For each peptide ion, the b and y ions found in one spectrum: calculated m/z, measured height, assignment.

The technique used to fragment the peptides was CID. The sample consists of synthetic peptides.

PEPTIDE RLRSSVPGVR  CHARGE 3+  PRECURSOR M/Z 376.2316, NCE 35
166.108 1 y_3²⁺
175.119 30 y_1
213.650 21 b_3²⁺
214.634 32 y_4²⁺
257.166 9 b_4²⁺
264.169 1 y_5²⁺
270.192 4 b_2
274.187 6 y_2
300.682 15 b_5²⁺
331.209 16 y_3
350.217 15 b_6²⁺
351.201 4 y_7²⁺
398.743 2 b_7²⁺
426.294 3 b_3
427.254 55 b_8²⁺
428.262 100 y_4
429.251 20 y_8²⁺
476.788 58 b_9²⁺
485.793 21 y_9²⁺
513.326 1 b_4
527.330 8 y_5
600.358 1 b_5
614.362 8 y_6
699.426 1 b_6
701.394 8 y_7
796.479 1 b_7
853.500 2 b_8
857.495 1 y_8

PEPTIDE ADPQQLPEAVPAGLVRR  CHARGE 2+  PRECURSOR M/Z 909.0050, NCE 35
284.124 2 b_3
331.220 1 y_2
412.183 5 b_4
430.288 9 y_3
434.280 2 y_8²⁺
469.798 7 y_9²⁺
540.241 7 b_5
543.373 4 y_4
600.394 9 y_5
639.388 51 y_12²⁺
653.325 62 b_6
671.431 1 y_6
703.417 31 y_13²⁺
750.378 19 b_7
767.447 17 y_14²⁺
768.484 58 y_7
821.949 2 b_16²⁺
867.552 18 y_8
873.487 25 y_16²⁺
879.421 42 b_8
938.589 100 y_9
950.458 9 b_9
1049.526 23 b_10
1067.632 8 y_10
1146.579 5 b_11
1164.685 56 y_11
1217.616 4 b_12
1274.638 6 b_13
1277.769 5 y_12
1387.722 5 b_14
1405.827 4 y_13
1486.790 3 b_15
1642.891 23 b_16

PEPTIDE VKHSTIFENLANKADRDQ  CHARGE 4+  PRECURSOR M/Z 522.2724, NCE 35
147.076 1 y_1
183.118 2 b_3²⁺
185.108 1 b_5³⁺
228.171 4 b_2
262.103 1 y_2
267.119 1 y_4²⁺
277.158 7 b_5²⁺
282.807 1 y_7³⁺
302.638 3 y_5²⁺
306.486 1 y_8³⁺
314.840 1 b_8³⁺
333.700 19 b_6²⁺
344.181 1 y_9³⁺
365.230 2 b_3
366.685 3 y_6²⁺
382.195 1 y_10³⁺
390.549 1 b_10³⁺
407.235 9 b_7²⁺
418.204 5 y_3
423.707 5 y_7²⁺
425.209 1 y_11³⁺
452.242 2 b_12³⁺
452.262 2 b_4
459.225 20 y_8²⁺
471.756 13 b_8²⁺
474.232 29 y_12³⁺
494.940 2 b_13³⁺
515.767 8 y_9²⁺
518.619 1 b_14³⁺
528.777 2 b_9²⁺
533.231 8 y_4
545.609 1 y_14³⁺
553.309 5 b_5
556.962 2 b_15³⁺
572.789 38 y_10²⁺
574.620 2 y_15³⁺
585.319 14 b_10²⁺
604.269 18 y_5
620.306 36 y_16³⁺
620.838 18 b_11²⁺
637.310 55 y_11²⁺
647.338 11 b_17³⁺
666.393 11 b_6
677.859 6 b_12²⁺
710.844 100 y_12²⁺
732.363 4 y_6
741.907 4 b_13²⁺
767.386 11 y_13²⁺
777.425 1 b_14²⁺
813.462 2 b_7
817.910 2 y_14²⁺
846.406 4 y_7
861.426 1 y_15²⁺
912.989 1 b_16²⁺
917.444 1 y_8
942.504 2 b_8
1030.528 1 y_9
1056.547 1 b_9
1144.571 1 y_10
1169.631 1 b_10
1240.668 1 b_11
1273.613 1 y_11
1354.711 1 b_12

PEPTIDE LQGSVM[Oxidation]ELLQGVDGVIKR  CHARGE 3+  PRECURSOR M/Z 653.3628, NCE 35
242.150 6 b_2
258.187 1 y_4²⁺
286.698 3 y_5²⁺
299.171 1 b_3
303.214 1 y_2
344.211 1 y_6²⁺
386.203 1 b_4
416.298 1 y_3
422.256 1 y_8²⁺
485.272 1 b_5
486.285 1 y_9²⁺
515.366 1 y_4
542.827 1 y_10²⁺
572.388 4 y_5
599.369 1 y_11²⁺
632.307 4 b_6
663.891 2 y_12²⁺
687.415 1 y_6
737.408 4 y_13²⁺
761.350 1 b_7
786.943 3 y_14²⁺
830.459 5 y_15²⁺
843.505 1 y_8
858.969 100 y_16²⁺
874.434 1 b_8
892.485 1 b_17²⁺
922.999 3 y_17²⁺
971.563 1 y_9
987.518 1 b_9
1084.647 1 y_10
1115.577 1 b_10
1172.598 1 b_11
1271.666 1 b_12
1386.693 1 b_13
1542.783 1 b_15
1655.867 1 b_16

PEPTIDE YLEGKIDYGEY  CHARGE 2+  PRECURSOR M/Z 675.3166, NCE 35
182.081 1 y_1
277.155 35 b_2
296.160 1 b_5²⁺
311.124 2 y_2
368.145 7 y_3
406.197 12 b_3
410.216 1 b_7²⁺
444.211 1 y_7²⁺
463.219 3 b_4
491.748 1 b_8²⁺
520.258 3 b_9²⁺
531.209 13 y_4
537.243 2 y_9²⁺
584.780 68 b_10²⁺
591.314 15 b_5
593.785 6 y_10²⁺
646.235 5 y_5
704.398 14 b_6
759.320 9 y_6
819.425 24 b_7
887.415 4 y_7
944.436 45 y_8
982.488 37 b_8
1039.510 14 b_9
1073.479 100 y_9
1168.552 53 b_10
1186.563 3 y_10

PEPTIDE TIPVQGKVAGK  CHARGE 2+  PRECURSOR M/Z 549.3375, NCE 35
204.134 1 y_2
215.139 2 b_2
275.171 1 y_3
280.182 1 y_6²⁺
312.192 1 b_3
344.211 1 y_7²⁺
374.240 1 y_4
393.745 1 y_8²⁺
411.260 1 b_4
412.255 1 b_8²⁺
442.272 100 y_9²⁺
447.774 1 b_9²⁺
476.285 1 b_10²⁺
502.335 1 y_5
559.356 2 y_6
687.415 2 y_7
724.435 1 b_7
786.483 1 y_8
823.504 1 b_8
883.536 15 y_9
894.541 1 b_9
951.562 1 b_10

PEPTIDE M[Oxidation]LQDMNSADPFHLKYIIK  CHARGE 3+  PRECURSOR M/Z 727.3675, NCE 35
260.197 3 y_2
261.127 9 b_2
373.281 3 y_3
389.185 10 b_3
389.265 10 y_6²⁺
457.795 6 y_7²⁺
504.212 9 b_4
531.329 4 y_8²⁺
536.344 4 y_4
579.855 85 y_9²⁺
635.253 11 b_5
637.369 10 y_10²⁺
664.439 10 y_5
672.887 15 y_11²⁺
702.290 3 b_12²⁺
716.403 35 y_12²⁺
749.296 4 b_6
773.425 38 y_13²⁺
777.523 6 y_6
822.879 5 b_14²⁺
838.945 29 y_14²⁺
896.459 78 y_15²⁺
904.411 6 b_15²⁺
914.582 8 y_7
960.488 100 y_16²⁺
960.953 100 b_16²⁺
1017.030 6 y_17²⁺
1017.495 21 b_17²⁺
1022.392 28 b_9
1061.651 2 y_8
1158.703 12 y_9
1273.730 1 y_10
1344.767 1 y_11